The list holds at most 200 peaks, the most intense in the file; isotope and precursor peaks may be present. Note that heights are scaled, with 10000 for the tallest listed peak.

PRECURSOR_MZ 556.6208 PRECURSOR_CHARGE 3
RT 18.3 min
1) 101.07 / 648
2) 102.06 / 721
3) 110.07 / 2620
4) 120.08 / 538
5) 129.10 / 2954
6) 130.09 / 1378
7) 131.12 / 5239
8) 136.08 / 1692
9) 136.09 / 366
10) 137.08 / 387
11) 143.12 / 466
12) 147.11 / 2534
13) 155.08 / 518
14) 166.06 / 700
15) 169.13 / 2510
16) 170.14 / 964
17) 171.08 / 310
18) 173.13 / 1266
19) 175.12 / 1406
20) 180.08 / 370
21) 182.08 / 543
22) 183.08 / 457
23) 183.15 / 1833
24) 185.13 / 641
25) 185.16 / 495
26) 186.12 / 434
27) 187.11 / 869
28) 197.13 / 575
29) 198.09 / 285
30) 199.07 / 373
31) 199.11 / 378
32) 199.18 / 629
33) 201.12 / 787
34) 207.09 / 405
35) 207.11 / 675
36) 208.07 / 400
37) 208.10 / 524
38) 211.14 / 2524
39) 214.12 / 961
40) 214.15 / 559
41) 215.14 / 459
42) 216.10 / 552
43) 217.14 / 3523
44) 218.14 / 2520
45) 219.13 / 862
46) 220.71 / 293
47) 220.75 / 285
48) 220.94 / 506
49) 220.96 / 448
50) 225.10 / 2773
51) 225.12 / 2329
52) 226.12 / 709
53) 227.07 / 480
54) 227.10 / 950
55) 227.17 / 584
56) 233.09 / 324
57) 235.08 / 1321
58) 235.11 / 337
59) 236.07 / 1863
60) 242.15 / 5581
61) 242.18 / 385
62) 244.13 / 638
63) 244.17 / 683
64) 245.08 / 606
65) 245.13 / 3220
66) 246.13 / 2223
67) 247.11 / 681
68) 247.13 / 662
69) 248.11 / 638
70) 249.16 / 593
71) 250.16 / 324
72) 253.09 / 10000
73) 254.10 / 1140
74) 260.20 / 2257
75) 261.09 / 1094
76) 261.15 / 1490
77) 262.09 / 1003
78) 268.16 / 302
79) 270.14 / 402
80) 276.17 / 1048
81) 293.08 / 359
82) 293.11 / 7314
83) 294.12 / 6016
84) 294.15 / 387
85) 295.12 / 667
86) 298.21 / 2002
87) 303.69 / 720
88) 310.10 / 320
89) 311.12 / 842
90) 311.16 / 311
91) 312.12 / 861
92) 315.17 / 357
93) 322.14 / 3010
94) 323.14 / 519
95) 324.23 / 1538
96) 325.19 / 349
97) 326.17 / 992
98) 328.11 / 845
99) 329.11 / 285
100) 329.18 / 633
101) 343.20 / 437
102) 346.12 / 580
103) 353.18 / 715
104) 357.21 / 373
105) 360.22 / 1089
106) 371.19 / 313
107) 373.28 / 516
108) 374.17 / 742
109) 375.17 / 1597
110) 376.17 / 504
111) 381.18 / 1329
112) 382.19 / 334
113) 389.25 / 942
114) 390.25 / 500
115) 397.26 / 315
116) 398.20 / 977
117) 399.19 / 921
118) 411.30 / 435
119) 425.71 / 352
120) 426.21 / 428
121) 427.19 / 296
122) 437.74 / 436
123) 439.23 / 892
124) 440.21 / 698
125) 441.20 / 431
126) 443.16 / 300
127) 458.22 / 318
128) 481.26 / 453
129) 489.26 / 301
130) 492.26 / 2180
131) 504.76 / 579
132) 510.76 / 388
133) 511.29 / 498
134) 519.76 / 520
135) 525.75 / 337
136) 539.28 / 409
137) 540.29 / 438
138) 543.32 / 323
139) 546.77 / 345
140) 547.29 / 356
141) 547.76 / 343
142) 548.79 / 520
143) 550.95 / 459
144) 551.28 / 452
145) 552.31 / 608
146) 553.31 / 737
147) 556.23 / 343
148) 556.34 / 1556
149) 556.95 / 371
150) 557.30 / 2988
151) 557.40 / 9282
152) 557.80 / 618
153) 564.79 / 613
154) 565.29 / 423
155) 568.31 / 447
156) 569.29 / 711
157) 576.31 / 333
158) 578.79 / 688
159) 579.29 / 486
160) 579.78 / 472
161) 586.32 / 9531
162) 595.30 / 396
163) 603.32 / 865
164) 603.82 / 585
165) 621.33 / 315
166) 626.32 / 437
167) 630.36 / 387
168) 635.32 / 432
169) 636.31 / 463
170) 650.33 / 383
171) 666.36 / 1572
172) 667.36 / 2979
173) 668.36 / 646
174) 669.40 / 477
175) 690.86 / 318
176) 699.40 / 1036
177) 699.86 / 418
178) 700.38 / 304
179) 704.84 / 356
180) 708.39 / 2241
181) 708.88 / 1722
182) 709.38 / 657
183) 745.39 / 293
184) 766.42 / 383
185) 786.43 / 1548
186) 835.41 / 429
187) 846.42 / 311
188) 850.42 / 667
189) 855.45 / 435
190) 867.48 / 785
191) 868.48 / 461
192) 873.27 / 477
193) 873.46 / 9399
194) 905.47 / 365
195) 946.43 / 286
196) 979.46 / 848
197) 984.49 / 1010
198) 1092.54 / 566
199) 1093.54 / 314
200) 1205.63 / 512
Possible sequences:
#1 DHPLLLESHDNHLK | 99%
Monoisotopic mass: 1666.8427 Da
Share of listed intensity explained: 18%
Precursor neutral mass: 1666.841 Da
Marked peaks: y1 = 147.11, y2 = 260.20, y3 = 397.26, y5 = 626.32, y7 = 850.42, y7^2 = 425.71, y8 = 979.46, y9 = 1092.54, y9^2 = 546.77, y10 = 1205.63, y10^2 = 603.32, y12^2 = 708.39, b2 = 253.09, b5 = 576.31, b8 = 905.47, b12^2 = 704.84, y1-18 = 129.10, y1-17 = 130.09, b2-18 = 235.08, a2 = 225.10, p-17^3 = 550.95, Imm-E = 102.06, Imm-H = 110.07, b2+i = 254.10, y10^2+i = 603.82, y12^2+i = 708.88, y12^2+2i = 709.38, y9+i = 1093.54
Probable co-eluting peptide: EDTVNYITR, 2+, precursor 555.78. Ions: y1 = 175.12, b2 = 245.08, y2 = 276.17, b3 = 346.12, y3 = 389.25, y4 = 552.31, y5 = 666.36

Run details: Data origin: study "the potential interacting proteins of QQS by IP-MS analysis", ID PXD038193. The sample was taken from Arabidopsis thaliana. The study looks for proteins that interact with QQS in Arabidopsis anthers at flower stages 12-15. Anthers from plants overexpressing tagged QQS (35S:QQS-Flag or 35S:QQS-GFP) and from wild type were immunoprecipitated with anti-FLAG or anti-GFP and analysed by MS. Wild type serves as the background control for each tag. Cleavage enzyme: trypsin. Mass spectrometer: LTQ. Fragmentation method: HCD.